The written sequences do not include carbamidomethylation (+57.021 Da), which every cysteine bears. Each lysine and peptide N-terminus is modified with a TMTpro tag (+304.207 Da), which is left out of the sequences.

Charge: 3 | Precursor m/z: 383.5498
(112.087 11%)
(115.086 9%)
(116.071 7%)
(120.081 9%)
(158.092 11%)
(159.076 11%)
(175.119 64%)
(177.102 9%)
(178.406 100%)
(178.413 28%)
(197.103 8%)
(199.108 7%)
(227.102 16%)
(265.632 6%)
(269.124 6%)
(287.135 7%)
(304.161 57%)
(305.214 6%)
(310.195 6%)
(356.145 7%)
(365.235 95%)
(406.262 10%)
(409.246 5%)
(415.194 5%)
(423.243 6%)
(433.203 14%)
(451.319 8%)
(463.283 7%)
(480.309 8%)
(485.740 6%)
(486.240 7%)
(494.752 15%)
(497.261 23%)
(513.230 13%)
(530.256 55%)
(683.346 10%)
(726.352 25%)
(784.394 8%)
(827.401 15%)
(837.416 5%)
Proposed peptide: TGRPEER
P(correct): 99%
Modified residues: only the fixed ones
Theoretical neutral mass: 1147.6270 Da
Precursor mass error: +0.5 ppm
Backbone bonds with an ion: 6 of 6
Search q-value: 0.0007
Taxon: Homo sapiens
Fragment annotation: 112.087 [imm(R-NH3)]; 158.092 [y1-NH3]; 175.119 [y1]; 265.632 [y4 2+]; 287.135 [y2-NH3]; 304.161 [y2]; 305.214 [whole tag]; 310.195 [b3 2+]; 356.145 [internal PEE]; 406.262 [b1]; 415.194 [y3-H2O]; 423.243 [b5 2+]; 433.203 [y3]; 463.283 [b2]; 513.230 [y4-NH3]; 530.256 [y4]; 726.352 [y6-NH3]

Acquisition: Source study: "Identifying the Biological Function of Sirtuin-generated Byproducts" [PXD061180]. Sample from Homo sapiens. The sample: strain: HCT116; material: cell lysate; extract: soluble fraction after 48-58 °C heat gradient; multiplexed treatments: water control, O-acetyl-ADP-ribose, ADP-ribose, nicotinamide, NAD, AMP (1 mM each). The protease here was trypsin. Precursors were fragmented using HCD; instrument: Orbitrap Fusion Lumos.